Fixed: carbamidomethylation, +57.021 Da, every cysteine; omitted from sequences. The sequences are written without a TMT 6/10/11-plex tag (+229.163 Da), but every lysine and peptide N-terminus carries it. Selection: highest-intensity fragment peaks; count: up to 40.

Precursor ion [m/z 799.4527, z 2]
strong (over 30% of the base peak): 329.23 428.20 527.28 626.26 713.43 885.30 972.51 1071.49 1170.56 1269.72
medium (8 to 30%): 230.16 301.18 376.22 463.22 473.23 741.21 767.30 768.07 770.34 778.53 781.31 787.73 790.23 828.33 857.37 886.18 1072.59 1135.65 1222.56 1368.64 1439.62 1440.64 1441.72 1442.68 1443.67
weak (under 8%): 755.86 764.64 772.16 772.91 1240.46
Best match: VVVWGSDYSK - very high, 99%
Chemical formula: C69[13C]8H118N14[15N]2O20 | Theoretical neutral mass: 1596.8917 Da | Intensity explained: 80% | Order taken from the database: none
Annotation:
376.22 → y1
463.22 → y2
626.26 → y3
741.21 → y4
828.33 → y5
885.30 → y6
1071.49 → y7
1170.56 → y8
1269.72 → y9
329.23 → b1
428.20 → b2
527.28 → b3
713.43 → b4
770.34 → b5
857.37 → b6
972.51 → b7
1135.65 → b8
1222.56 → b9
301.18 → a1
790.23 → parent-H2O^2+
886.18 → y6 13C
1072.59 → y7 13C

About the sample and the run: Organism(s): Sus scrofa domesticus. Sample details: material: lung tissue; tmt mix: control and hydrogen sulfide inhalation lung samples; fraction: fraction 4. For digestion, trypsin was used. The mass spectrometer used was Orbitrap Fusion Lumos, with CID as the fragmentation method. Low-resolution MS/MS; allow 0.5 m/z on fragment masses.